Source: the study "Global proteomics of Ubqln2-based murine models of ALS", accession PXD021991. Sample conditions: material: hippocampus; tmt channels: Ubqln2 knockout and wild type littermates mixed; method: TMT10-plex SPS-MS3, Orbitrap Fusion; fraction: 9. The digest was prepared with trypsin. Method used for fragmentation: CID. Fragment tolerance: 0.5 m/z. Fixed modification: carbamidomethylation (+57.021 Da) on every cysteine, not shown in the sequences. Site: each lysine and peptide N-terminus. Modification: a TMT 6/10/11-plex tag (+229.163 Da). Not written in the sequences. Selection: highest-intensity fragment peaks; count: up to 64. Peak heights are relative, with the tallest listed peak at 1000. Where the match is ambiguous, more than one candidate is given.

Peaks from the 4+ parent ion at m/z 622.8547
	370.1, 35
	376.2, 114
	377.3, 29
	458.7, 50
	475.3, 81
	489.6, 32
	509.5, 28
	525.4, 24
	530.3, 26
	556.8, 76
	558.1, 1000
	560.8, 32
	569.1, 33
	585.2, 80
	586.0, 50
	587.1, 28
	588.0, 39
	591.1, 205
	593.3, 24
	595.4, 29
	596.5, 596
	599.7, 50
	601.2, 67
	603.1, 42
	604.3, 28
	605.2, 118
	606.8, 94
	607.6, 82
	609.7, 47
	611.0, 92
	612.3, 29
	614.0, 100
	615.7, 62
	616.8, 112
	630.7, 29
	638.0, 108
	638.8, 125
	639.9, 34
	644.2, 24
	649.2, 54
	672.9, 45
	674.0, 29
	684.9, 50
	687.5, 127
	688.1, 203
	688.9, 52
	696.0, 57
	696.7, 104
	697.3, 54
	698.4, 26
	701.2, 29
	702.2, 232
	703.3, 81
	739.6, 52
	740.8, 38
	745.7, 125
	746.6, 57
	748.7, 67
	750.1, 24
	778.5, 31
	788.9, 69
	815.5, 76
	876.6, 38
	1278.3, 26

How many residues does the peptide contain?
18 residues in total.

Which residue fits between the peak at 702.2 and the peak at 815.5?
The difference is 113.3, which corresponds to leucine or isoleucine (L/I), residue mass 113.1.

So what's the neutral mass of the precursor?
2487.390 Da, calculated as (m/z − 1.00728) × 4.

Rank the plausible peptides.
EDLDLPPEHVPPPPRPPK (confident)

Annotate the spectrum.
| m/z | ion |
|---|---|
| 376.2 | y1 |
| 377.3 | y1+i |
| 558.1 | y8^2 |
| 596.5 | y14^3 |
| 638.8 | b9^2 |
| 688.1 | b10^2 |
| 702.2 | b4 |
| 703.3 | b4+i |
| 788.9 | y12^2 |
| 815.5 | b5 |

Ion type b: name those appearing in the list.
b4, b5, b9 and b10.

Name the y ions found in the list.
y1, y8, y12 and y14.